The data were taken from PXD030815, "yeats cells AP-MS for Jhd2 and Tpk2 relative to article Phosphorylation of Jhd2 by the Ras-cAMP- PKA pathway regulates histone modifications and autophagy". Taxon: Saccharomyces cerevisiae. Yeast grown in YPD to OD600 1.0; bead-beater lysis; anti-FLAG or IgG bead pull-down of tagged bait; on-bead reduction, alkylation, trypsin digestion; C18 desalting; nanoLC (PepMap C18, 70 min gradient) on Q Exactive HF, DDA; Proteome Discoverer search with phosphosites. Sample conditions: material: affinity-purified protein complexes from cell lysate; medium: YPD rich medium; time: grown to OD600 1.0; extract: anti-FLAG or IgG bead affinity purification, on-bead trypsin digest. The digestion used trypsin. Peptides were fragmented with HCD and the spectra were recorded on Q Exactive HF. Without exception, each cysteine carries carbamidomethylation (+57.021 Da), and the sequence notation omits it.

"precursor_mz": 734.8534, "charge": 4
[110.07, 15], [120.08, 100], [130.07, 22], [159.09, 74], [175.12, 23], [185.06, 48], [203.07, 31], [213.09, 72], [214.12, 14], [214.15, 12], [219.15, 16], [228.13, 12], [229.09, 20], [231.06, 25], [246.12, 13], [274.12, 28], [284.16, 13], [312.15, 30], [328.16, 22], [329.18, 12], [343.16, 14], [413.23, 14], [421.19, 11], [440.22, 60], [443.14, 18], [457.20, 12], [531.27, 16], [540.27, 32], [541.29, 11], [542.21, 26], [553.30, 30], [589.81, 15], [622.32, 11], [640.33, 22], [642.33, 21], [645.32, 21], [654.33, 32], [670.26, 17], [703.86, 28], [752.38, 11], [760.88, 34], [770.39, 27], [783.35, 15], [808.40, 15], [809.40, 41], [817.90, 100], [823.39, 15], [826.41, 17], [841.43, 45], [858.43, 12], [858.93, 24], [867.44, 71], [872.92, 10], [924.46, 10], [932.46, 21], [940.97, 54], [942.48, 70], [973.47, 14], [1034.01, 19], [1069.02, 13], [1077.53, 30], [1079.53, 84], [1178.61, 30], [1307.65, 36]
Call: DDPDVQISWFVNNVEVHTAQTQTHR [near certain]
Molecular formula: C127H190N38O43; Mass error: -0.1 ppm; Intensity explained: 88%; Neutral mass: 2935.384 Da; Specificity: one end was not made by the enzyme; Order taken from the database: P3-D4, T23-H24
Peak assignments:
[110.07, 15] <immonium H>, [120.08, 100] <immonium F>, [130.07, 22] <n/a>, [159.09, 74] <immonium W>, [175.12, 23] <y1>, [185.06, 48] <n/a>, [203.07, 31] <a2>, [213.09, 72] <DP internal>, [214.12, 14] <VN internal>, [214.15, 12] <n/a>, [219.15, 16] <n/a>, [228.13, 12] <VQ internal>, [229.09, 20] <NN internal>, [231.06, 25] <b2>, [246.12, 13] <SW-CO internal>, [274.12, 28] <SW internal>, [284.16, 13] <n/a>, [312.15, 30] <n/a>, [328.16, 22] <VNN internal>, [329.18, 12] <QIS internal>, [343.16, 14] <DVQ internal>, [413.23, 14] <y3>, [421.19, 11] <SWF internal>, [440.22, 60] <PDVQ internal>, [443.14, 18] <b4>, [457.20, 12] <NNVE internal>, [531.27, 16] <y9-H2O^2>, [540.27, 32] <y9^2>, [541.29, 11] <y4>, [542.21, 26] <b5>, [553.30, 30] <PDVQI internal>, [589.81, 15] <y10^2>, [622.32, 11] <n/a>, [640.33, 22] <PDVQIS internal>, [642.33, 21] <y5>, [645.32, 21] <y11-H2O^2>, [654.33, 32] <y11^2>, [670.26, 17] <b6>, [703.86, 28] <y12^2>, [752.38, 11] <y6-H2O>, [760.88, 34] <y13^2>, [770.39, 27] <y6>, [783.35, 15] <b7>, [808.40, 15] <n/a>, [809.40, 41] <y14-NH3^2>, [817.90, 100] <y14^2>, [823.39, 15] <n/a>, [826.41, 17] <n/a>, [841.43, 45] <y7>, [858.43, 12] <y15-H2O^2>, [858.93, 24] <y15-NH3^2>, [867.44, 71] <y15^2>, [872.92, 10] <n/a>, [924.46, 10] <y8-H2O>, [932.46, 21] <y16-NH3^2>, [940.97, 54] <y16^2>, [942.48, 70] <y8>, [973.47, 14] <n/a>, [1034.01, 19] <y17^2>, [1069.02, 13] <y18-NH3^2>, [1077.53, 30] <y18^2>, [1079.53, 84] <y9>, [1178.61, 30] <y10>, [1307.65, 36] <y11>